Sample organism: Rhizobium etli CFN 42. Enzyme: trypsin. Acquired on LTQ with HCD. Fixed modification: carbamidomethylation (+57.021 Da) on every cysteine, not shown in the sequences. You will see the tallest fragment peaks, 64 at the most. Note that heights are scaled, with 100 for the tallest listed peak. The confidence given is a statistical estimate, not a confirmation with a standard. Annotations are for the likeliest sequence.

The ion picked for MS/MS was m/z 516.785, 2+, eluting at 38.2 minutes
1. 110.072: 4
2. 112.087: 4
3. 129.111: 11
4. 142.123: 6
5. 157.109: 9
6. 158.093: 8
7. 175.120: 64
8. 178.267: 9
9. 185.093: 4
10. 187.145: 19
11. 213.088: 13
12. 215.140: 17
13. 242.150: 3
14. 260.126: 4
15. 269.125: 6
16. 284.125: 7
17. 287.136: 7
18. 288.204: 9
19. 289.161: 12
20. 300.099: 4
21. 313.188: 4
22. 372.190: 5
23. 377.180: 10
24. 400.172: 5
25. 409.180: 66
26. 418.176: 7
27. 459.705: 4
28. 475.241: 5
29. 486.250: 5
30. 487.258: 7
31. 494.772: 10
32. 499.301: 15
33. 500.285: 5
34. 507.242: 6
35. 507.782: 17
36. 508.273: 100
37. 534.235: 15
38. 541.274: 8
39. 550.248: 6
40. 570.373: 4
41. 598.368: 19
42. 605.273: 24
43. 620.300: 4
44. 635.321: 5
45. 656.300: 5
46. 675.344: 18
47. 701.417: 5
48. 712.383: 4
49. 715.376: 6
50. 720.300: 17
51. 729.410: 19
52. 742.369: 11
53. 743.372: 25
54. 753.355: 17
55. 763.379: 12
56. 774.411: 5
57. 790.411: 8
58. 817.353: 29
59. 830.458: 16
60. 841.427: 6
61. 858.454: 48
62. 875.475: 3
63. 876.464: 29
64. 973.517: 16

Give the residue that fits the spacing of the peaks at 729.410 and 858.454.
The gap is 129.044, which matches glutamate (E), residue mass 129.043.

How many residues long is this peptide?
8 residues in total.

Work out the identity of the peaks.
mz,ion
175.120,y1
635.321,y5
763.379,y6
876.464,y7
499.301,b4
598.368,b5
729.410,b6
858.454,b7
157.109,y1-H2O
158.093,y1-NH3
287.136,y2-NH3
418.176,y3-NH3
712.383,b6-NH3
841.427,b7-NH3
570.373,a5
701.417,a6
830.458,a7
507.782,prec-H2O^2
508.273,prec-NH3^2
242.150,internal LQ
112.087,R-NH3 immonium

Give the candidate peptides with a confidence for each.
1. RLQTVMER (99%)

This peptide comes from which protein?
ATP-dependent protease ATPase subunit HslU (hslU, Q2KE54), residues 386 to 393.

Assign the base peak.
The m/z 508.273 peak is prec-NH3^2, meaning the whole peptide after loss of ammonia.

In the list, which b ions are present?
b4, b5, b6 and b7.

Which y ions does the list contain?
y1, y5, y6 and y7.